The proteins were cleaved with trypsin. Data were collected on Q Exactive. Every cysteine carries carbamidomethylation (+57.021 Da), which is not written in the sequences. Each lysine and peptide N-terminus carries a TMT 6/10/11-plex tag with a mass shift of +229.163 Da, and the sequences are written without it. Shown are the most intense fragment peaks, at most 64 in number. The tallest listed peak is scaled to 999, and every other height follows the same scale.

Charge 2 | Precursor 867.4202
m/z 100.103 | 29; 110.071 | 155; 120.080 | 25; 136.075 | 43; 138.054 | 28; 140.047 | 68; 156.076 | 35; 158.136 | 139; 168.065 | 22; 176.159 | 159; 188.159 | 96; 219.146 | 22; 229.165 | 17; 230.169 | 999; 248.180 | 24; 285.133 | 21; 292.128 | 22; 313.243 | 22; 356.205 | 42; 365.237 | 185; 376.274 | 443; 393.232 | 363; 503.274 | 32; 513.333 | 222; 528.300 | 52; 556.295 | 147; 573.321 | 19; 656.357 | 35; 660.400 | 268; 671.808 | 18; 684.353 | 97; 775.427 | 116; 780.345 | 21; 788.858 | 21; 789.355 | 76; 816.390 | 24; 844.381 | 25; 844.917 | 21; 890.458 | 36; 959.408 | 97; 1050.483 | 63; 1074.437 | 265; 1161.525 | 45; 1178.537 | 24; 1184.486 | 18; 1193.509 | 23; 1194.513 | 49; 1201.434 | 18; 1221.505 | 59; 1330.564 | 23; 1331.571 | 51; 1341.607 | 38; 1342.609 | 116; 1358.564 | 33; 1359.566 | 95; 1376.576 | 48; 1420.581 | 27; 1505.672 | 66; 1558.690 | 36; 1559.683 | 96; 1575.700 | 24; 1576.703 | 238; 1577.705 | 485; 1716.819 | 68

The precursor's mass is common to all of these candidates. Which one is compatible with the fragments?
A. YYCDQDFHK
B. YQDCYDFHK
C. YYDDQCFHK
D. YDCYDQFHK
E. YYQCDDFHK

Option E.

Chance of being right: 0.99
Marked peaks: imm H = 110.071 | imm F = 120.080 | imm Y = 136.075 | cleaved tag = 230.169 | internal FH = 285.133 | internal YQ = 292.128 | a1 = 365.237 | y1 = 376.274 | b1 = 393.232 | y2 = 513.333 | a2 = 528.300 | b2 = 556.295 | a3 = 656.357 | y3 = 660.400 | b3 = 684.353 | y4 = 775.427 | a4 = 816.390 | b4 = 844.381 | y5 = 890.458 | b5 = 959.408 | y6 = 1050.483 | b6 = 1074.437 | y7-17 = 1161.525 | y7 = 1178.537 | a7 = 1193.509 | b7 = 1221.505 | a8 = 1330.564 | y8 = 1341.607 | b8 = 1358.564